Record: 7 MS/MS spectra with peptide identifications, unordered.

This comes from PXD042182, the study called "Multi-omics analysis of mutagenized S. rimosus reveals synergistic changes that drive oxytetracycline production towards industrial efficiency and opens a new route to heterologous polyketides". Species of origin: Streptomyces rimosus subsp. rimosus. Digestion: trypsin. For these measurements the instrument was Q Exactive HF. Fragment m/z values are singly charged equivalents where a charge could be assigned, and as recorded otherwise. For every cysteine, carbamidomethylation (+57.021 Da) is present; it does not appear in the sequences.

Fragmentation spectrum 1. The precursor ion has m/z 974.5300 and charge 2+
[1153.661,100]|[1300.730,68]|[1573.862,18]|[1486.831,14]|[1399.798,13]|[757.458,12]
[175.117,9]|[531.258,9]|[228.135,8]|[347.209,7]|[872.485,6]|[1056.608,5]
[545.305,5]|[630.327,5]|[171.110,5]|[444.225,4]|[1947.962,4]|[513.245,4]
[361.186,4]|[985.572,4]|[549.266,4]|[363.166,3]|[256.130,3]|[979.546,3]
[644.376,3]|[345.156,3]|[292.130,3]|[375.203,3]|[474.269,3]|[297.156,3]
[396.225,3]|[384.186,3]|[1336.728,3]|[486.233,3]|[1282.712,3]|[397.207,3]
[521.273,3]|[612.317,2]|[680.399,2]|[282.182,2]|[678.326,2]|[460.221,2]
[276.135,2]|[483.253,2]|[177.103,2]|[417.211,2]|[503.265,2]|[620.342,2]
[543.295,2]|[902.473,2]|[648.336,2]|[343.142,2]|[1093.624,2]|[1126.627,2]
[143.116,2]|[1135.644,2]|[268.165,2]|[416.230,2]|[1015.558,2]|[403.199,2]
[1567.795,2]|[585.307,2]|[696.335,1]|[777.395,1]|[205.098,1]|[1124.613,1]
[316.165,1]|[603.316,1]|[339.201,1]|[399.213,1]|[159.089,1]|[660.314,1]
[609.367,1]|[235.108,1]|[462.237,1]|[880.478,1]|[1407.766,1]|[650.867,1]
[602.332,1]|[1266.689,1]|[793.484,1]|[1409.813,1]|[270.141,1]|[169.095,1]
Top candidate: VAGFSSVFPALDIVAIADR 99%
Monoisotopic mass: 1947.0466 Da
Bonds covered: 16 of 18
Observed mass: 1947.045 Da
Residues whose order the peaks leave open: V1-A2, A17-D18
Peak assignments: 143.116 a2; 171.110 b2; 175.117 y1; 177.103 int(GF-CO); 205.098 int(GF); 228.135 b3; 235.108 int(FS); 276.135 int(AGF); 282.182 int(PAL); 292.130 int(GFS); 316.165 int(FPA); 347.209 a4; 361.186 y3; 363.166 int(AGFS); 375.203 b4; 397.207 int(PALD); 444.225 b5-H2O; 462.237 b5; 474.269 y4; 521.273 a6; 531.258 b6-H2O; 545.305 y5; 549.266 b6; 620.342 a7; 630.327 b7-H2O; 644.376 y6; 648.336 b7; 650.867 y12²⁺; 757.458 y7; 777.395 b8-H2O; 872.485 y8; 880.478 y17-H2O²⁺; 985.572 y9; 1056.608 y10; 1135.644 y11-H2O; 1153.661 y11; 1282.712 y12-H2O; 1300.730 y12; 1399.798 y13; 1486.831 y14; 1573.862 y15

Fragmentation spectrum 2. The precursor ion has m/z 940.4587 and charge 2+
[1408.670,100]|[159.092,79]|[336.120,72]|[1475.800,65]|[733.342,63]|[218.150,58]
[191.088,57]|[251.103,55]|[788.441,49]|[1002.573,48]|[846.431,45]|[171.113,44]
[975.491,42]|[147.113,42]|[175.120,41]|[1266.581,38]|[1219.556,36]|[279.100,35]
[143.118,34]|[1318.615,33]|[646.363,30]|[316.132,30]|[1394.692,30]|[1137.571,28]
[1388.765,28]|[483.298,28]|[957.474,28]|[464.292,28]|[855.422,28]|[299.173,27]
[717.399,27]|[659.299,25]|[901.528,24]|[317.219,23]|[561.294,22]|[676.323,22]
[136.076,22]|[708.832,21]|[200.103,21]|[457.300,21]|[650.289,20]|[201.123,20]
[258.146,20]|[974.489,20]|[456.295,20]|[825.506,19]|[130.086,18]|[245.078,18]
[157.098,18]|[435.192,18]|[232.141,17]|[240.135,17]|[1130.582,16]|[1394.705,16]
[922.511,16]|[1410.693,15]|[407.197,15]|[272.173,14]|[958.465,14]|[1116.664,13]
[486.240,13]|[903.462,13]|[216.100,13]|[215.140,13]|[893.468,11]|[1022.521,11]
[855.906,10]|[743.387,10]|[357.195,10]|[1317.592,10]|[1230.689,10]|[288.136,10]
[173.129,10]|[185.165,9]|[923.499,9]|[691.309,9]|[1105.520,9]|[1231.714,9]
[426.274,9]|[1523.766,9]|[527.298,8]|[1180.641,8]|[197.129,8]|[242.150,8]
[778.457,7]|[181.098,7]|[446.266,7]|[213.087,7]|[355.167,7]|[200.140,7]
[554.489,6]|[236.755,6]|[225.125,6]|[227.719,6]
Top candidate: AVWEKEDEDTNVFVAK 99%
Monoisotopic mass: 1878.9000 Da
Bonds covered: 11 of 15
Observed mass: 1878.903 Da
Residues whose order the peaks leave open: A1-V2, E6-D7, T10-V12
Peak assignments: 130.086 y1-NH3; 143.118 a2; 147.113 y1; 159.092 imm(W); 171.113 b2; 200.140 y2-H2O; 201.123 y2-NH3; 218.150 y2; 317.219 y3; 357.195 b3; 464.292 y4; 486.240 b4; 650.289 b11-H2O²⁺; 778.457 y7; 893.468 y8; 1022.521 y9; 1266.581 y11; 1394.692 y12

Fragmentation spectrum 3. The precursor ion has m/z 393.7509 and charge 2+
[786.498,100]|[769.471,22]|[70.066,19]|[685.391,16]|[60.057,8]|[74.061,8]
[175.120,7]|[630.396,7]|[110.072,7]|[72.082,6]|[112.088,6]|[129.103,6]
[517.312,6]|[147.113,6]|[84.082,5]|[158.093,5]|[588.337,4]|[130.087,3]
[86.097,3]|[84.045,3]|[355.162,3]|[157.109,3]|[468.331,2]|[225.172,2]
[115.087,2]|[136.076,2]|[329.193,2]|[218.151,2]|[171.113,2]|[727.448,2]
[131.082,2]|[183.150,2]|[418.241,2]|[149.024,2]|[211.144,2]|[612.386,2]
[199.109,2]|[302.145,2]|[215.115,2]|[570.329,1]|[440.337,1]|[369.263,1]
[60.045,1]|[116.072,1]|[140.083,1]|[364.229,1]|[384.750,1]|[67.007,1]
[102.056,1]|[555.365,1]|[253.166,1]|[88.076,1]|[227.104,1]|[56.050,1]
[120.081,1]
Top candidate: RLVVSGR 99%
Monoisotopic mass: 785.4872 Da
Bonds covered: 6 of 6
Observed mass: 785.487 Da
Residues whose order the peaks leave open: none
Peak assignments: 60.045 imm(S); 72.082 imm(V); 86.097 imm(L/I); 112.088 imm(R-NH3); 157.109 y1-H2O; 158.093 y1-NH3; 175.120 y1; 215.115 y2-NH3; 253.166 b2-NH3; 302.145 y3-NH3; 369.263 b3; 384.750 precursor-H2O²⁺; 418.241 y4; 440.337 a4; 468.331 b4; 517.312 y5; 555.365 b5; 612.386 b6; 630.396 y6; 786.498 precursor

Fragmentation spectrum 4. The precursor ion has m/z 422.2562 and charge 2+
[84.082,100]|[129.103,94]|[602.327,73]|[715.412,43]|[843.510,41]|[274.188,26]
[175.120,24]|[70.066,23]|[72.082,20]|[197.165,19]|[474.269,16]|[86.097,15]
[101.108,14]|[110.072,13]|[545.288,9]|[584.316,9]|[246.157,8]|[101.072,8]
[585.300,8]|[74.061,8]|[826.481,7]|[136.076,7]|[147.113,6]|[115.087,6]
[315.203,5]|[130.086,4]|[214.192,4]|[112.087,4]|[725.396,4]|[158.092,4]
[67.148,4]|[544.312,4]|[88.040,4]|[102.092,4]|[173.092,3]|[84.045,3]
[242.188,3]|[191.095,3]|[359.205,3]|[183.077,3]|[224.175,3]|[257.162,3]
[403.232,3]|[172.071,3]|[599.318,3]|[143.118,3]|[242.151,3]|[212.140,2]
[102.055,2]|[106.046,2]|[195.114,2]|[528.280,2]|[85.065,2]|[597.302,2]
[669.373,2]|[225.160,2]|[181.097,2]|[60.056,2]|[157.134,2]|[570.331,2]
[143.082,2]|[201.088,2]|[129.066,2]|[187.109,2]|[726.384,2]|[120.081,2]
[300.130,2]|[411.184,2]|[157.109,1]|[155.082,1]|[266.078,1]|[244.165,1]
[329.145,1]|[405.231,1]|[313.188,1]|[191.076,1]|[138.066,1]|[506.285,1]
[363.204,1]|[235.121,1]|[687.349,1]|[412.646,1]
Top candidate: KIQAEVR 99%
Monoisotopic mass: 842.4974 Da
Bonds covered: 6 of 6
Observed mass: 842.498 Da
Residues whose order the peaks leave open: none
Peak assignments: 72.082 imm(V); 84.045 imm(E-H2O); 84.082 imm(K-NH3); 86.097 imm(L/I); 101.072 imm(Q); 101.108 a1; 102.055 imm(E); 112.087 imm(R-NH3); 157.109 y1-H2O; 158.092 y1-NH3; 175.120 y1; 212.140 b4-H2O²⁺; 214.192 a2; 224.175 b2-H2O; 225.160 b2-NH3; 242.188 b2; 257.162 y2-NH3; 274.188 y2; 313.188 int(IQA); 329.145 int(QAE); 403.232 y3; 474.269 y4; 570.331 b5; 584.316 y5-H2O; 585.300 y5-NH3; 602.327 y5; 715.412 y6; 843.510 precursor

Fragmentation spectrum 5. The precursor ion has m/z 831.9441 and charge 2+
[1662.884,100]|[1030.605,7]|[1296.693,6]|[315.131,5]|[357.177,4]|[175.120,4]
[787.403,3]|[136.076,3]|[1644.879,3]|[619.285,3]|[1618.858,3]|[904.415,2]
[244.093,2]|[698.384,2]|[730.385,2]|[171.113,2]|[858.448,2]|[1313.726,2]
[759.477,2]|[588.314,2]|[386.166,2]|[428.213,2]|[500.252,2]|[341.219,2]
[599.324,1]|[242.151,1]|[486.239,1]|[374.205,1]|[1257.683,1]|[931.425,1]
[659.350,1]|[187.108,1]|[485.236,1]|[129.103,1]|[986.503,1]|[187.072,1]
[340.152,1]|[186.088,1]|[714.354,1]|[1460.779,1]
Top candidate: SVYPADRDTIVGTLR 90%
Monoisotopic mass: 1661.8737 Da
Bonds covered: 5 of 14
Observed mass: 1661.874 Da
Residues whose order the peaks leave open: S1-V2, P4-D6, R7-D8, T9-L14
Peak assignments: 136.076 imm(Y); 175.120 y1; 187.108 b2; 500.252 b5-H2O; 730.385 y13-NH3²⁺; 759.477 y7; 904.415 b8; 1030.605 y9; 1296.693 y12-NH3; 1313.726 y12; 1662.884 precursor

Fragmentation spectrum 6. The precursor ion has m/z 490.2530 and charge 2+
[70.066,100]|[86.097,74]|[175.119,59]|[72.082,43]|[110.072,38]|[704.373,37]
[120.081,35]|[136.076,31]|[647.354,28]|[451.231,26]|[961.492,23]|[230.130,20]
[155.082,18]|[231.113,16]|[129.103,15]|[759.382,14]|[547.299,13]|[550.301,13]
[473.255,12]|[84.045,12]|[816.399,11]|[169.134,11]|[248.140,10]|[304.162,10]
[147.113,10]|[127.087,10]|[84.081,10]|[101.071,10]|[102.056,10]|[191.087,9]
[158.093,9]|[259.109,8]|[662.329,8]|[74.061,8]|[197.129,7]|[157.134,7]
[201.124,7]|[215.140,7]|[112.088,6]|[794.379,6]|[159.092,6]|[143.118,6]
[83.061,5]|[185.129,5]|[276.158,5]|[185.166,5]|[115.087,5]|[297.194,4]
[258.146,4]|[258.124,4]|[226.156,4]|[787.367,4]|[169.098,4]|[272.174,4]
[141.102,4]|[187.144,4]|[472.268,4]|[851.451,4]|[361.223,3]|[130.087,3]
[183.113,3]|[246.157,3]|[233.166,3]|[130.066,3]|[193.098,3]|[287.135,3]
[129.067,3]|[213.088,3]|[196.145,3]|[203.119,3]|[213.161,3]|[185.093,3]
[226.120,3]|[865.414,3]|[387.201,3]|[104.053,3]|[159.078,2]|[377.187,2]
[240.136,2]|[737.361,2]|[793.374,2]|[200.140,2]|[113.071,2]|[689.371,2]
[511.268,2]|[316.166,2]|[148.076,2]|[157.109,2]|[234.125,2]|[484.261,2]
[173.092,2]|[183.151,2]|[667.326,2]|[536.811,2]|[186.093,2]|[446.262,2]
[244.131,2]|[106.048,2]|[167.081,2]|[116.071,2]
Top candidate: QFGPVFER 99%
Monoisotopic mass: 978.4923 Da
Bonds covered: 7 of 7
Observed mass: 978.491 Da
Residues whose order the peaks leave open: none
Peak assignments: 70.066 imm(P); 72.082 imm(V); 84.045 imm(E-H2O); 101.071 a1; 102.056 imm(E); 112.088 imm(R-NH3); 120.081 imm(F); 127.087 int(GP-CO); 155.082 int(GP); 157.109 y1-H2O; 158.093 y1-NH3; 169.134 int(PV-CO); 175.119 y1; 197.129 int(PV); 248.140 a2; 258.124 b2-H2O; 259.109 b2-NH3; 287.135 y2-NH3; 304.162 y2; 451.231 y3; 511.268 b5-H2O; 550.301 y4; 647.354 y5; 704.373 y6; 851.451 y7

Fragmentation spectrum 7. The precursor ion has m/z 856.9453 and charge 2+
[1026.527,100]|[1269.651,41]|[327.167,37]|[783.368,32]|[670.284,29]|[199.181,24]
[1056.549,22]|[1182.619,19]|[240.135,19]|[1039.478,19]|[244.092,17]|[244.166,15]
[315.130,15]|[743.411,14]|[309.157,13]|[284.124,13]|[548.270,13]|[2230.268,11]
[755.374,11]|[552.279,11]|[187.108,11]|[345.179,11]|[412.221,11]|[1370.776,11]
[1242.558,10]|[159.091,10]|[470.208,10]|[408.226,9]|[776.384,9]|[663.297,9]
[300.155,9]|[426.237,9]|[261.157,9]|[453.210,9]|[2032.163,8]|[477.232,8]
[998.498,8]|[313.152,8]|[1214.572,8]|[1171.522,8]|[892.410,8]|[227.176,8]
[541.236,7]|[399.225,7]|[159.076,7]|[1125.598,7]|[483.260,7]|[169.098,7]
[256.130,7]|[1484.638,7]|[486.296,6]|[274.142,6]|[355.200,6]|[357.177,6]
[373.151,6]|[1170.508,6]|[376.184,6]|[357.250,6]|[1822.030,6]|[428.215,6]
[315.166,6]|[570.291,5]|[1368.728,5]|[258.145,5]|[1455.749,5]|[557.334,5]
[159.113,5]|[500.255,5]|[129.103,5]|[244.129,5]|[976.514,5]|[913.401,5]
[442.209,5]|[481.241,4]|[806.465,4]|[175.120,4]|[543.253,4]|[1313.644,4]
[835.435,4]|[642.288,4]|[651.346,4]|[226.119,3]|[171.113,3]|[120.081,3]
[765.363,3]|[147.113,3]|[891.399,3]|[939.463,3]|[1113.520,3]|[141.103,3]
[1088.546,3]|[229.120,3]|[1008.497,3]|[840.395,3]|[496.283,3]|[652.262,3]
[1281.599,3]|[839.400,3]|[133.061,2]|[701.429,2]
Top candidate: ASVSVSGVPADWAELPK 99%
Monoisotopic mass: 1711.8781 Da
Bonds covered: 13 of 16
Observed mass: 1711.876 Da
Residues whose order the peaks leave open: A1-S2, P9-D11
Peak assignments: 129.103 y1-H2O; 147.113 y1; 159.076 b2; 159.091 imm(W); 226.119 int(VSG-H2O); 240.135 b3-H2O; 244.129 int(VSG); 244.166 y2; 256.130 int(SVS-H2O); 258.145 b3; 274.142 int(SVS); 284.124 int(PAD); 327.167 b4-H2O; 345.179 b4; 357.250 y3; 373.151 int(ADW); 426.237 b5-H2O; 470.208 int(PADW); 486.296 y4; 500.255 int(WAEL); 557.334 y5; 570.291 b7-H2O; 670.284 int(PADWAE); 743.411 y6; 1026.527 y9; 1125.598 y10; 1182.619 y11; 1269.651 y12; 1368.728 y13; 1455.749 y14